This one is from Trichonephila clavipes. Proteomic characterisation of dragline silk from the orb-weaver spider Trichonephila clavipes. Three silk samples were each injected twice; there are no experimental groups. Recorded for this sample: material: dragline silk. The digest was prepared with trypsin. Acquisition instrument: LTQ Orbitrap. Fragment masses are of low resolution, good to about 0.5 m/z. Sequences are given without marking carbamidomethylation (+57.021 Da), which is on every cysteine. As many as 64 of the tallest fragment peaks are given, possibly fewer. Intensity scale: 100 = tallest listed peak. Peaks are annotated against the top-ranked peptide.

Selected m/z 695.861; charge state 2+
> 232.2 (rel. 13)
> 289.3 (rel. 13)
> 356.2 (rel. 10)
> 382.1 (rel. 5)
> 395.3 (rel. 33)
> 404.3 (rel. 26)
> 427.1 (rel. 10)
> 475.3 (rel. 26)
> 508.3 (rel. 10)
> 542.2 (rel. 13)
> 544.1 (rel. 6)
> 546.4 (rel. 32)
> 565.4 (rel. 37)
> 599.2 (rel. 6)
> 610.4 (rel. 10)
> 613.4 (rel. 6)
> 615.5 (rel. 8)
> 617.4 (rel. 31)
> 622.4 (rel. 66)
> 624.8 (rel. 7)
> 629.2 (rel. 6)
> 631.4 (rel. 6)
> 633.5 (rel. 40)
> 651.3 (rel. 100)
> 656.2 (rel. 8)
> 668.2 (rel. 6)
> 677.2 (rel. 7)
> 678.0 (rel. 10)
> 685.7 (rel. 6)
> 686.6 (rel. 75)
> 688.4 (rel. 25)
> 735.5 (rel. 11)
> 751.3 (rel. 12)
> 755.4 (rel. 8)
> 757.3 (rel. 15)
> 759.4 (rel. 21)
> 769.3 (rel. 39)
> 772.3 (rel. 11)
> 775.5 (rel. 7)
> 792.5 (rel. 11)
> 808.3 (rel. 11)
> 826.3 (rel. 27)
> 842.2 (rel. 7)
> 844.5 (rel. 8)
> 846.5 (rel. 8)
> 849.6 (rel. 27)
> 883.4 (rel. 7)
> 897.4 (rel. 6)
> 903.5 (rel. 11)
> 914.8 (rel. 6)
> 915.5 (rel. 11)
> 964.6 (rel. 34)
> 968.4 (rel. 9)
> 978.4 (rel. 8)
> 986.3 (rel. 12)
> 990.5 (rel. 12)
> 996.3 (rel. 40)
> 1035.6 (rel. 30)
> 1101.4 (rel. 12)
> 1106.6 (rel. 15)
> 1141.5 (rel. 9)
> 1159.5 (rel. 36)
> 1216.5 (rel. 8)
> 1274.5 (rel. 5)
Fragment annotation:
mz,ion
232.2,y2
395.3,y3
508.3,y4
565.4,y5
622.4,y6
735.5,y7
792.5,y8
849.6,y9
964.6,y10
1035.6,y11
1106.6,y12
624.8,y14++
356.2,b5
427.1,b6
542.2,b7
599.2,b8
656.2,b9
769.3,b10
826.3,b11
883.4,b12
1159.5,b14
1216.5,b15
775.5,y8-NH3
751.3,b10-H2O
808.3,b11-H2O
1141.5,b14-H2O
686.6,precursor-H2O++
Best hit: AAAAAADGGLGGLYGR
How sure: 0.99
Mods: none
Monoisotopic mass: 1389.7001 Da
Intensity explained: 50%
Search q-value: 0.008
From protein: Major ampullate spidroin 3B variant 1 (MaSp3B1, A0A8X6WL15)
Organism: Trichonephila clavipes
Cleavage: one end was not made by the enzyme
Residues whose order the peaks leave open: none